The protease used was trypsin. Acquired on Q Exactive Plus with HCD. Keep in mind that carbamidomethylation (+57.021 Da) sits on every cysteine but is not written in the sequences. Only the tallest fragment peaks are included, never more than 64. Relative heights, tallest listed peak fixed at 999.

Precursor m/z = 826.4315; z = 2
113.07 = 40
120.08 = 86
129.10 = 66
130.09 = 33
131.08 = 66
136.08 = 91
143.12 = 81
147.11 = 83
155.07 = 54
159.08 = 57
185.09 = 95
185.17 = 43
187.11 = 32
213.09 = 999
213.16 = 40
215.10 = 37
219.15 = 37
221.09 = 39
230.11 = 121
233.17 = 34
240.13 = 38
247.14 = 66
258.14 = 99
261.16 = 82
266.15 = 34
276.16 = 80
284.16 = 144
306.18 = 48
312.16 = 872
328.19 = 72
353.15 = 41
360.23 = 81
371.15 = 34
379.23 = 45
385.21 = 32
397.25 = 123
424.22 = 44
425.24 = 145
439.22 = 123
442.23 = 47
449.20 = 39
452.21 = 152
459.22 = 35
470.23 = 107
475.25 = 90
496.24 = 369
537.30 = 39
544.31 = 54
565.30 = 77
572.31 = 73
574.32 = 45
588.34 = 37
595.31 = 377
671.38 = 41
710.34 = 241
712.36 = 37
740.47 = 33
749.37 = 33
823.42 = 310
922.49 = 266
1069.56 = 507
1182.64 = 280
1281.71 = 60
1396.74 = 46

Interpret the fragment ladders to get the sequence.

The precursor m/z of 826.4315 at charge 2+ translates to a neutral mass of 1650.848 Da.

y-ion ladder, read starting at the C-terminus, from H2O plus a proton (19.018):
y1 147.11: +128.09 = K
y2 276.16: +129.05 = E
y3 439.22: +163.06 = Y
y4 496.24: +57.02 = G
y5 595.31: +99.07 = V
y6 710.34: +115.03 = D
y7 823.42: +113.08 = L/I
y8 922.49: +99.07 = V
y9 1069.56: +147.07 = F
y10 1182.64: +113.08 = L/I
y11 1281.71: +99.07 = V
y12 1396.74: +115.03 = D
From the final y ion to the whole peptide (MH+): 255.12 = an unresolved gap

With a proton (1.007) as the starting point, the b ladder from the N-terminus reads:
b2 159.08: +158.07 = a gap that fits A + S, or G + T (order open)
b4 371.15: +212.07 = a gap that fits D + P (order open)
b5 470.23: +99.08 = V

Between the cleavages of b 159.08 and y 1396.74, by the precursor mass: 97.04 = P

Partial sequence: {158.07}PDVLFVLDVGYEK. Any L could be I.

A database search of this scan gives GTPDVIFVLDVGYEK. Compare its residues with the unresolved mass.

- GT: calculated 158.069, observed 158.07
Total: 1650.850 Da calculated, 1650.848 Da from the precursor.

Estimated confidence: 99%
Fragment assignments: 213.09 [internal-PD], 312.16 [internal-PDV], 1069.56 [y9], 595.31 [y5], 496.24 [y4], 823.42 [y7], 1182.64 [y10], 922.49 [y8], 710.34 [y6], 452.21 [b5-18], 425.24 [internal-PDVI], 439.22 [y3], 470.23 [b5], 258.14 [y2-18], 185.09 [internal-PD-28], 136.08 [immonium Y], 475.25 [internal-DVIF], 120.08 [immonium F], 147.11 [y1], 261.16 [internal-IF], 360.23 [internal-VIF], 276.16 [y2], 565.30 [b6-18], 572.31 [internal-PDVIF], 328.19 [internal-DVI], 129.10 [y1-18], 131.08 [a2], 247.14 [internal-FV], 1281.71 [y11], 159.08 [b2], 442.23 [a5], 1396.74 [y12], 185.17 [internal-VI-28], 353.15 [b4-18], 671.38 [internal-PDVIFV], 213.16 [internal-VI], 221.09 [internal-GY], 449.20 [internal-VGYE], 215.10 [internal-DV], 219.15 [internal-FV-28], 712.36 [b7-18], 233.17 [internal-IF-28], 371.15 [b4], 130.09 [y1-17], 187.11 [internal-DV-28], 385.21 [internal-LDVG]